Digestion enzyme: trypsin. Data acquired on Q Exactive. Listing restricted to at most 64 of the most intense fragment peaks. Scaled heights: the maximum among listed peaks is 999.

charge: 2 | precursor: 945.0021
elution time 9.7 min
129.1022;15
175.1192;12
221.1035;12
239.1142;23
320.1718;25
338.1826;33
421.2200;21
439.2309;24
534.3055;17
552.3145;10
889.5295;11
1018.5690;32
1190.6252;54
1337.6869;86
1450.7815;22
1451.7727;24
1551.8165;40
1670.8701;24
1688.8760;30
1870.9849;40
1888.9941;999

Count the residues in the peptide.
17 residues.

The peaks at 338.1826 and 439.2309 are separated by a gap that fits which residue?
Subtraction gives 101.0483, which matches the residue mass of threonine (T) (101.0477).

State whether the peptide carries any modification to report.
No, none.

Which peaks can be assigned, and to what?
175.1192,y1 +R
889.5295,y8
1018.5690,y9 +E
1190.6252,y11 +GD
1337.6869,y12 +F
1450.7815,y13 +L
1551.8165,y14 +T
1688.8760,y15 +H
338.1826,b3 +SLH
439.2309,b4 +T
552.3145,b5 +L
1670.8701,y15-H2O
320.1718,b3-H2O
421.2200,b4-H2O
534.3055,b5-H2O
1888.9941,parent
1451.7727,y13 iso1

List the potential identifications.
- SLHTLFGDELCKVASLR, 0.99

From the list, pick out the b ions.
b3, b4 and b5.

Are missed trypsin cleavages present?
The peptide has 1, after K12.

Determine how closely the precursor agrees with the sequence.
The error is +1.0 ppm, given a calculated m/z of 945.0011.

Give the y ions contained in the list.
y1, y8, y9, y11, y12, y13, y14 and y15.